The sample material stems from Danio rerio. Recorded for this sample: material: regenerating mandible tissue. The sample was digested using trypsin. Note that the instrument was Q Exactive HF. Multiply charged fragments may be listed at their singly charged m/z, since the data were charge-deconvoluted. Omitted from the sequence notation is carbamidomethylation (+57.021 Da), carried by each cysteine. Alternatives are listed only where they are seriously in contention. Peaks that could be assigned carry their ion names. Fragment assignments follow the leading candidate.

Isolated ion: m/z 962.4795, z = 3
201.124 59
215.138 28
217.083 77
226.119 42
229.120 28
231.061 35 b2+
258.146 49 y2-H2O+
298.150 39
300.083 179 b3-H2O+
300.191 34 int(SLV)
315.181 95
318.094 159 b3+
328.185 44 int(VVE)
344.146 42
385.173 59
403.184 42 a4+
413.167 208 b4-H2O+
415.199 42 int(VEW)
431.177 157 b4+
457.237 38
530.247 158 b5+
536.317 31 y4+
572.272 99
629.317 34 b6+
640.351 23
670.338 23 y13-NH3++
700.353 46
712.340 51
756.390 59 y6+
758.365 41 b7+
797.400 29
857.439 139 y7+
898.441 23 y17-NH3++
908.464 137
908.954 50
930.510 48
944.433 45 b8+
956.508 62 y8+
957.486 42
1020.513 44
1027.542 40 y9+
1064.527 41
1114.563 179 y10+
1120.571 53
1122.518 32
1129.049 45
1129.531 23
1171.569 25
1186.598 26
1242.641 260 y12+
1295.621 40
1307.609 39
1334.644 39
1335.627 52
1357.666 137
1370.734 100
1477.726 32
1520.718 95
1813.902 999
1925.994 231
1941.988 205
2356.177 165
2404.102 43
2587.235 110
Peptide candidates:
#1 DDSLVVEWKPPVYNGASAVTGYFIEK picked at isotope +1 | 90%
Bond coverage: 14 of 25 | Measured neutral mass: 2884.417 Da (M+1 peak) | Stretches of unproven order: K9-N14, G15-A16, G21-Y22, F23-K26